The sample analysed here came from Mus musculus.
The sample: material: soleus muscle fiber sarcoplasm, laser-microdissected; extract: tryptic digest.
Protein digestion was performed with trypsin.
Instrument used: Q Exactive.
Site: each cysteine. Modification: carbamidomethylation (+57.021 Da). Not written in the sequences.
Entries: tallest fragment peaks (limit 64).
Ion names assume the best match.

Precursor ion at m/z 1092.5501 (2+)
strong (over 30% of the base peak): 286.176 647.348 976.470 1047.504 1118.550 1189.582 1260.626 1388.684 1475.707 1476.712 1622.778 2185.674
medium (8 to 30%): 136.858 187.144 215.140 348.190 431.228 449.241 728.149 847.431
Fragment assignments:
ion	m/z
y8	647.348
y10 +AE	847.431
y11 +E	976.470
y12 +A	1047.504
y13 +A	1118.550
y14 +A	1189.582
y15 +A	1260.626
y17 +GA	1388.684
y18 +S	1475.707
y19 +F	1622.778
b2 +TL	215.140
b3 +A	286.176
b4 +Y	449.241
b4-H2O	431.228
a2	187.144
int. LAY	348.190
Match: TLAYLFSGAAAAAEAESGGGGGKK
Chance of being right: 0.99
Molecular formula: C95H150N26O33
Explained intensity: 83%
Backbone bonds with an ion: 13 of 23
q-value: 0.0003
From protein: Myosin-1 (Myh1, Q5SX40)
Location: 619-642
Organism: Mus musculus
Order taken from the database: T1-L2, G8-A9, A15-E16, S17-K24